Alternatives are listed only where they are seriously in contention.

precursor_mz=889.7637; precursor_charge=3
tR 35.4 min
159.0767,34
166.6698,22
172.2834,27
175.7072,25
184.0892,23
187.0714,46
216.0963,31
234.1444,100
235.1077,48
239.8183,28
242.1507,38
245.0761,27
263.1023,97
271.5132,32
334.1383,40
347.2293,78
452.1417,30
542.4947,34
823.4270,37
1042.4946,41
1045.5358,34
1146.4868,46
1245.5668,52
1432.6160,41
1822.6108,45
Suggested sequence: FDADESQASASAVTDRQDDVLVISK
Match confidence: probable
Lower-ranked matches: none
Modified residues: none | Elemental formula: C111H179N31O45 | Intensity explained: 51% | Backbone bonds with an ion: 5 of 24 | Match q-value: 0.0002 | From protein: U3 small nucleolar RNA-associated protein 16 (BUD21, Q08492) | Taxon: Saccharomyces cerevisiae | Measured neutral mass: 2666.269 Da
Marked peaks: 234.1444: y2 | 347.2293: y3 | 1045.5358: y20++ | 263.1023: b2 | 334.1383: b3 | 235.1077: a2 | 159.0767: internal AS | 187.0714: internal DA | 216.0963: internal SQ | 245.0761: internal DE

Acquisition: Organism(s): Saccharomyces cerevisiae. Sample details: method: Orbitrap Fusion Lumos, C-terminal FLAG tag dataset. The protease used was trypsin.